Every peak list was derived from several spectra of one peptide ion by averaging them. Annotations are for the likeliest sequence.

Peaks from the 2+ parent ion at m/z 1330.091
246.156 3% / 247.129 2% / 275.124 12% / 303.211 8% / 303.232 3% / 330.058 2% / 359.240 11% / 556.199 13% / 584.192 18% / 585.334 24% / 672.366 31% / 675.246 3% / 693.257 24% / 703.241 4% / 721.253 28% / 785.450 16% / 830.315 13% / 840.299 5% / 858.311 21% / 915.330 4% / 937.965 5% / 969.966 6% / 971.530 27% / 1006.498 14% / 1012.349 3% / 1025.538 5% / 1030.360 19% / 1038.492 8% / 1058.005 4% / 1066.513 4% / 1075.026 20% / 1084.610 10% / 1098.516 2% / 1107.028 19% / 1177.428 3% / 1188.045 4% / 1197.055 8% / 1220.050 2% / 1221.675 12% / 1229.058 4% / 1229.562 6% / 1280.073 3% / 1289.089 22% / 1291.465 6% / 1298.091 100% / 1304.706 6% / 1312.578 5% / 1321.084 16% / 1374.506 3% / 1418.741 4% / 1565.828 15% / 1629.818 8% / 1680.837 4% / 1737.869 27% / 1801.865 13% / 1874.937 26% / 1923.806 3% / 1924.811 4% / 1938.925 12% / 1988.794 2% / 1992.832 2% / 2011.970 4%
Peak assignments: y2 at 246.156, y3 at 359.240, y5 at 585.334, y6 at 672.366, y7 at 785.450, y8 at 971.530, y9 at 1084.610, y10 at 1221.675, y13 at 1629.818, y15 at 1801.865, y16 at 1938.925, y16++ at 969.966, y17++ at 1038.492, y18++ at 1107.028, y20++ at 1229.058, b5 at 584.192, b6 at 721.253, b7 at 858.311, b8 at 915.330, b9 at 1030.360, b10 at 1177.428, b11 at 1291.465, y11-CH4SO at 1304.706, y12-CH4SO at 1418.741, y13-CH4SO at 1565.828, y14-CH4SO at 1680.837, y15-CH4SO at 1737.869, y16-CH4SO at 1874.937, y16-CH4SO++ at 937.965, y17-CH4SO at 2011.970, y17-CH4SO++ at 1006.498, y18-CH4SO++ at 1075.026, y18-NH3++ at 1098.516, y20-CH4SO++ at 1197.055, y20-H2O++ at 1220.050, b6-H2O at 703.241, b7-H2O at 840.299, b9-H2O at 1012.349, b12-CH4SO at 1374.506, b16-CH4SO at 1923.806, a5 at 556.199, a6 at 693.257, a7 at 830.315, p-CH4SO++ at 1298.091, p-H2O++ at 1321.084, internal HH-CO at 247.129, internal HH at 275.124, y20++ 13C at 1229.562, b16-CH4SO 13C at 1924.811
Best candidate: SDEDHHHGDFNM(ox)HLWLSPEIAR
Match probability: 0.99
Close rivals: nothing close
Modified residues: oxidation on M12 | Calculated monoisotopic mass: 2658.1670 Da | Bond coverage: 17 of 21

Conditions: The sample is from Escherichia coli. Fragmented by HCD.